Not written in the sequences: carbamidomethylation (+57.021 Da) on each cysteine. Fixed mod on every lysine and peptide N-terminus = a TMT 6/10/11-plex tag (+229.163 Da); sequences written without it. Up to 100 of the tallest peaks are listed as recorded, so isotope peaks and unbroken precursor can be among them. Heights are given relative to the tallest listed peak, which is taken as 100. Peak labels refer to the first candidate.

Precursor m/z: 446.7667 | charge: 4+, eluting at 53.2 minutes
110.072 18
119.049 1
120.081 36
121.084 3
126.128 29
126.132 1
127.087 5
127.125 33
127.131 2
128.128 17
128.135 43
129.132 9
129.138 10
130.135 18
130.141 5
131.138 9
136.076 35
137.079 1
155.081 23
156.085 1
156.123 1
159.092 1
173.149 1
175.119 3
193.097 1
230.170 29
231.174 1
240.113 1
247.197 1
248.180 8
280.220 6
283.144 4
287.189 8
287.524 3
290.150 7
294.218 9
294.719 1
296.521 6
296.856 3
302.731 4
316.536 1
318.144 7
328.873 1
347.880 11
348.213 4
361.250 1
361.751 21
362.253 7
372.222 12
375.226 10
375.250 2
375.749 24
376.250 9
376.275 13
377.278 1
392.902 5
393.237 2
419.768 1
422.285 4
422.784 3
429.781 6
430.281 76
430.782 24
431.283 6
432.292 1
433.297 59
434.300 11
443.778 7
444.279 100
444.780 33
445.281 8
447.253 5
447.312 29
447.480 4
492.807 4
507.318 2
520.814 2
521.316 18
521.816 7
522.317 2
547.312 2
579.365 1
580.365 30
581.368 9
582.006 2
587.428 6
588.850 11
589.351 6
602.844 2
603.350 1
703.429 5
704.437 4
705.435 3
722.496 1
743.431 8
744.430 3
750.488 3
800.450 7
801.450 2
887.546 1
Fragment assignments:
ion	m/z
y1	376.275
y2	433.297
y3	580.365
y4	743.431
y4^2+	372.222
y5	800.450
b1	587.428
b1^2+	294.218
b2	750.488
b2^2+	375.749
b3	887.546
b3^2+	444.279
b3^3+	296.521
b4^2+	492.807
b4^3+	328.873
b5^2+	521.316
b5^3+	347.880
b6^2+	602.844
a2	722.496
internal PG-CO	127.087
internal PG	155.081
internal PGY	318.144
immonium H	110.072
immonium F	120.081
immonium Y	136.076
whole tag	230.170
reporter ion	126.128
reporter ion	126.132
reporter ion	127.125
reporter ion	127.131
reporter ion	128.128
reporter ion	128.135
reporter ion	129.132
reporter ion	129.138
reporter ion	130.135
reporter ion	130.141
reporter ion	131.138
immonium F iso1	121.084
immonium Y iso1	137.079
internal PG iso1	156.085
whole tag iso1	231.174
b1^2+ iso1	294.719
b3^3+ iso1	296.856
b5^3+ iso1	348.213
b2^2+ iso1	376.250
y1 iso1	377.278
y2 iso1	434.300
b3^2+ iso1	444.780
b3^2+ iso2	445.281
b5^2+ iso1	521.816
b5^2+ iso2	522.317
y3 iso1	581.368
b6^2+ iso1	603.350
y4 iso1	744.430
y5 iso1	801.450
What it could be: {"KYHPGYFGK": 0.99}
Mods: only the fixed ones; Formula: C78[13C]12H133N16[15N]3O18; Matched intensity: 71%; Bond coverage: 8 of 8; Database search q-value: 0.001; Protein's organism: Mus musculus; Observed mass: 1783.038 Da; Cleavage: one end was not made by the enzyme

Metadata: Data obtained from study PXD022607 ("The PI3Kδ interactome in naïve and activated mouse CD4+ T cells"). The analysed material came from Mus musculus. Recorded for this sample: material: CD4+ T cell blasts; extract: streptavidin affinity purification; mixed: p110δ-AviTag vs control pull-down, unstimulated vs TCR-stimulated. Protease for the digest: trypsin. Spectra were acquired by HCD fragmentation; the instrument was Q Exactive Plus.